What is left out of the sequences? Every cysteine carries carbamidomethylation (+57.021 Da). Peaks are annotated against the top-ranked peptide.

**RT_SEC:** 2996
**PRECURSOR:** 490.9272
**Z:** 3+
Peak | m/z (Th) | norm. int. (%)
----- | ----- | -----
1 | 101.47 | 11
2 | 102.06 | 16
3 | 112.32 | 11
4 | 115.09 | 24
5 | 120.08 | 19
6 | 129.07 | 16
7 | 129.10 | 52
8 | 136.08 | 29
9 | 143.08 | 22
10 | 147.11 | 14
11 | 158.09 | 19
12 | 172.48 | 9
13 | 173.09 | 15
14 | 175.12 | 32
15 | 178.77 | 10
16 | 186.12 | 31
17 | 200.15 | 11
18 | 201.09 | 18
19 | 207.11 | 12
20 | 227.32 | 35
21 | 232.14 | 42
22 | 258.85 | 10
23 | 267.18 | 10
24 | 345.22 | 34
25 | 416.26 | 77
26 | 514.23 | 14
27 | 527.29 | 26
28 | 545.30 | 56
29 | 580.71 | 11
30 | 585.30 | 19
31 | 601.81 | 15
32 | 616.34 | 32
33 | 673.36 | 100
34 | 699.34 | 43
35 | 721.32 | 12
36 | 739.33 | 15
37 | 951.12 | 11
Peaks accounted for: y1 (175.12) | y2 (232.14) | y3 (345.22) | y4 (416.26) | y5 (545.30) | y6 (616.34) | y7 (673.36) | b2 (186.12) | b6 (585.30) | b7 (699.34) | y1-NH3 (158.09) | y5-H2O (527.29) | b3-H2O (267.18) | int. GA (129.07) | int. AE-CO (173.09) | int. AE (201.09) | imm(E) (102.06)
Call: GKVNADNVGAEALGR
ID confidence: 0.99
Mods: none
Chemical formula: C60H103N21O22
Calculated monoisotopic mass: 1469.7587 Da
Precursor error: +0.8 ppm
Share of listed intensity explained: 63%
Bond coverage: 10 of 14
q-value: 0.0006
From protein: Hemoglobin subunit beta-2 (P11517)
Position in protein: 17-31
Taxon: Rattus norvegicus
Measured neutral mass: 1469.760 Da
Cleavage: one end was not made by the enzyme
Order not shown by the fragments: G1-K2, V3-D6

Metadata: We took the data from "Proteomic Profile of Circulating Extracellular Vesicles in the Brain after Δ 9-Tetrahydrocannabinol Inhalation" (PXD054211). The sample derives from Rattus norvegicus. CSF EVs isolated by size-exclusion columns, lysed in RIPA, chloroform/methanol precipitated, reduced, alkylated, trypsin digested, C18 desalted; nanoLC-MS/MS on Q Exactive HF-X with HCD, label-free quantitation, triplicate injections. Conditions of this sample: strain: Wistar; material: cerebrospinal fluid extracellular vesicles; extract: size-exclusion EV isolation, RIPA lysis, tryptic digest. Proteins were digested with trypsin. Spectra from Q Exactive HF-X.